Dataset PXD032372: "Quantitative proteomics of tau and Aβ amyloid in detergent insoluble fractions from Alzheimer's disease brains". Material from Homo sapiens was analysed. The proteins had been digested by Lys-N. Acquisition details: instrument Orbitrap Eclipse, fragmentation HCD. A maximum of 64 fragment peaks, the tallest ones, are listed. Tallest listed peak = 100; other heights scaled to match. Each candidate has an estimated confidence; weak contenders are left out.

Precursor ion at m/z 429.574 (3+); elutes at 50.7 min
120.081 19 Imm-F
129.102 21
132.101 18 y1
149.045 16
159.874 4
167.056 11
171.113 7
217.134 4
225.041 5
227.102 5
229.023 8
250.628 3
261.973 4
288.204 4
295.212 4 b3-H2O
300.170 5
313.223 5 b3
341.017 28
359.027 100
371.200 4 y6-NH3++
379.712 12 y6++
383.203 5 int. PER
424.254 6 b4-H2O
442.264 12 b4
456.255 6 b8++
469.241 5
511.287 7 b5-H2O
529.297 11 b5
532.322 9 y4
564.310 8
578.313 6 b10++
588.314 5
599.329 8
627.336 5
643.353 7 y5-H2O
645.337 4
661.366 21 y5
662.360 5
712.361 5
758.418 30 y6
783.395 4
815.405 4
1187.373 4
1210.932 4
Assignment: KALESPERPFL (almost certain, 99%)
Calculated monoisotopic mass: 1285.7030 Da | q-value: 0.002 | Source protein: Phosphoglycerate kinase 1 (PGK1, P00558) | Organism: Homo sapiens | Specificity: one end was not made by the enzyme